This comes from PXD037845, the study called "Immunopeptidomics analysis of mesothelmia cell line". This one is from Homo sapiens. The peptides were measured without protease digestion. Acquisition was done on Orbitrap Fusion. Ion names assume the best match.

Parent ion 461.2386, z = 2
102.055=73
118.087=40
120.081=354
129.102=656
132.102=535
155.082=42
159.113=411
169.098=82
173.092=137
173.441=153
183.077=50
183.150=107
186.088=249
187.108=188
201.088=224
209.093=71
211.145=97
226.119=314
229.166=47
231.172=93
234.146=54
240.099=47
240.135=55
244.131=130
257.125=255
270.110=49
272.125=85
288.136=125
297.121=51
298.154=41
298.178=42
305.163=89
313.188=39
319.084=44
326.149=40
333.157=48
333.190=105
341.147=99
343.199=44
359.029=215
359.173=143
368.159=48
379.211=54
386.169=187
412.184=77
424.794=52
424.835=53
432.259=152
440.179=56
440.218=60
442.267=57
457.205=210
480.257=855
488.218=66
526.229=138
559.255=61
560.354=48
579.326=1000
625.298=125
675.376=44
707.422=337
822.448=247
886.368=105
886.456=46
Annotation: 132.102 = y1, 231.172 = y2, 201.088 = b2, 272.125 = b3, 386.169 = b4, 457.205 = b5, 183.077 = b2-H2O, 368.159 = b4-H2O, 440.179 = b5-NH3, 173.092 = a2, 244.131 = a3, 257.125 = ANA internal, 333.157 = NAF internal, 102.055 = imm. E, 120.081 = imm. F
Proposed peptides:
1) AEANAFSVL, near certain
Source protein: Cytochrome b-c1 complex subunit 2, mitochondrial (UQCRC2, P22695)
Precursor neutral mass: 920.463 Da
Residues the ladder does not order: A1-E2, F6-S7